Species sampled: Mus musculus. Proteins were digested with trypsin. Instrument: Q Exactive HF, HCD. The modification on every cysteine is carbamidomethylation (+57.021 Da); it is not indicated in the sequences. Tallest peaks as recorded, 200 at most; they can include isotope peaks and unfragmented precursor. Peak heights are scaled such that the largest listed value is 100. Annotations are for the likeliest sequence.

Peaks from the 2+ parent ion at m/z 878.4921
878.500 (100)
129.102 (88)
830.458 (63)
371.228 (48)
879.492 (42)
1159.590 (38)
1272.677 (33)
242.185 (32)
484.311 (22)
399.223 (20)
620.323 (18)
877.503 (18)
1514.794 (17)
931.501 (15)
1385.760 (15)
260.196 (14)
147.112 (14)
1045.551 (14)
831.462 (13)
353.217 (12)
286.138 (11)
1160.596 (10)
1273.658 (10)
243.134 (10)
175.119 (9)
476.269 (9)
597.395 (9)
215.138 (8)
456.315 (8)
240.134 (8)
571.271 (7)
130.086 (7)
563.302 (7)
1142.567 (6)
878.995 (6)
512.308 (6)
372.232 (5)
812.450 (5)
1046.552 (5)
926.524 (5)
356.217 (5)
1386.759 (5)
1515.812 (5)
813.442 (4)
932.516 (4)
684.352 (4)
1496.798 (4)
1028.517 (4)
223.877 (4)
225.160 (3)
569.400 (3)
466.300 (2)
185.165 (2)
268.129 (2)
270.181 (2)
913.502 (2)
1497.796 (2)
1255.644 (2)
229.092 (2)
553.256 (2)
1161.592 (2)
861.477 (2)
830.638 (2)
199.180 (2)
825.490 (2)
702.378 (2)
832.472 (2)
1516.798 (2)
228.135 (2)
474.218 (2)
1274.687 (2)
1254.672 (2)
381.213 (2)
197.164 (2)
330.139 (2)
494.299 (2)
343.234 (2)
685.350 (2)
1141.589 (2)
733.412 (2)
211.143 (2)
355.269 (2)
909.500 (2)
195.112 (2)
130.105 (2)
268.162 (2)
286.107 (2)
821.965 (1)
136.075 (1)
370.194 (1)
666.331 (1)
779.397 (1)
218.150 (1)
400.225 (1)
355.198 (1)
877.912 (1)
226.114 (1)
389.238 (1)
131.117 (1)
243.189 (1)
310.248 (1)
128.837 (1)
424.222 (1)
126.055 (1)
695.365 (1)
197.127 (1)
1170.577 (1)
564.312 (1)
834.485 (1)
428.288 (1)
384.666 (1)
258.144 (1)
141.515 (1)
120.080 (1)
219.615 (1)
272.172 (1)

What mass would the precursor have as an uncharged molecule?
Computed: 1754.970 Da. Method: (m/z − 1.00728) × 2.

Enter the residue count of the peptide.
Residues: 16.

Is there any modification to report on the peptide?
None.

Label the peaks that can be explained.
147.112 -> y1 +K, 260.196 -> y2 +L, 389.238 -> y3 +E, 476.269 -> y4 +S, 563.302 -> y5 +S, 620.323 -> y6 +G, 733.412 -> y7 +L, 830.458 -> y8 +P, 931.501 -> y9 +T, 1045.551 -> y10 +N, 1159.590 -> y11 +N, 1272.677 -> y12 +I, 1385.760 -> y13 +I, 1514.794 -> y14 +E, 242.185 -> b2 +LK, 371.228 -> b3 +E, 484.311 -> b4 +I, 597.395 -> b5 +I, 926.524 -> b8 +NNT, 1496.798 -> b14, 129.102 -> y1-H2O, 130.086 -> y1-NH3, 812.450 -> y8-H2O, 913.502 -> y9-H2O, 1028.517 -> y10-NH3, 1141.589 -> y11-H2O, 1142.567 -> y11-NH3, 1254.672 -> y12-H2O, 1255.644 -> y12-NH3, 225.160 -> b2-NH3, 353.217 -> b3-H2O, 466.300 -> b4-H2O, 909.500 -> b8-NH3, 343.234 -> a3, 456.315 -> a4, 569.400 -> a5, 211.143 -> internal PL, 215.138 -> internal EI-CO, 228.135 -> internal IN, 229.092 -> internal NN, 240.134 -> internal KE-H2O, 243.134 -> internal EI, 258.144 -> internal KE, 330.139 -> internal NNT, 355.198 -> internal PLGS, 356.217 -> internal EII, 571.271 -> internal PLGSSE, 130.105 -> y1-H2O isotope, 243.189 -> b2 isotope, 372.232 -> b3 isotope, 831.462 -> y8 isotope, 832.472 -> y8 2nd isotope, 1046.552 -> y10 isotope, 1160.596 -> y11 isotope, 1161.592 -> y11 2nd isotope, 1386.759 -> y13 isotope, 1497.796 -> b14 isotope

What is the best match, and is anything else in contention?
LKEIINNTPLGSSELK
Est. probability: 0.99

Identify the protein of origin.
IQ calmodulin-binding motif-containing protein 1 (Iqcb1, Q8BP00), residues 32 to 47.

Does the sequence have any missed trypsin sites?
1, after K2.

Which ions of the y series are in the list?
y1, y2, y3, y4, y5, y6, y7, y8, y9, y10, y11, y12, y13 and y14.